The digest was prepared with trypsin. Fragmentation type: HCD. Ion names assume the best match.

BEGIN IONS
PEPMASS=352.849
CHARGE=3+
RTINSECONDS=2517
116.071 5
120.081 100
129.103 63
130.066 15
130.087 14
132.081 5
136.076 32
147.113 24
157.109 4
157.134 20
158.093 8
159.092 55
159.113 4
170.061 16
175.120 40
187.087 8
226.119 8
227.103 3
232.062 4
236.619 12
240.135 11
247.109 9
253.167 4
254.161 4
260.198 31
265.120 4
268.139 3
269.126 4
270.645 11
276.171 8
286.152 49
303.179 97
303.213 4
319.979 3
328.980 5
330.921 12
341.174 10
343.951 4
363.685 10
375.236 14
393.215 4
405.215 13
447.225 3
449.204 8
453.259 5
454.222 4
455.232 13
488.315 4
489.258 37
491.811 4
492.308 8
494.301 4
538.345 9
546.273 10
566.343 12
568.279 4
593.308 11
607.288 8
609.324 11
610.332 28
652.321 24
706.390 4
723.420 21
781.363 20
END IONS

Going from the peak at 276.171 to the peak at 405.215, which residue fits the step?
Subtraction gives 129.044, which matches the residue mass of glutamate (E) (129.043).

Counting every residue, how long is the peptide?
7 residues.

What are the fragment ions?
imm(F) at 120.081, imm(Y) at 136.076, y1-18 at 157.109, y1-17 at 158.093, imm(W) at 159.092, y1 at 175.120, y3-17^2 at 236.619, b2 at 276.171, y2-17 at 286.152, y2 at 303.179, b3 at 405.215, y6^2 at 455.232, y3 at 489.258, b4 at 568.279, int. KEYW at 607.288, y4 at 652.321, y5 at 781.363

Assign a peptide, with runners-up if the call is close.
FKEYWQR
Confidence in the match: high, 99%
Alternatives: nothing close

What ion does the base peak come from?
The signal at m/z 120.081 corresponds to imm(F), namely the immonium ion of phenylalanine.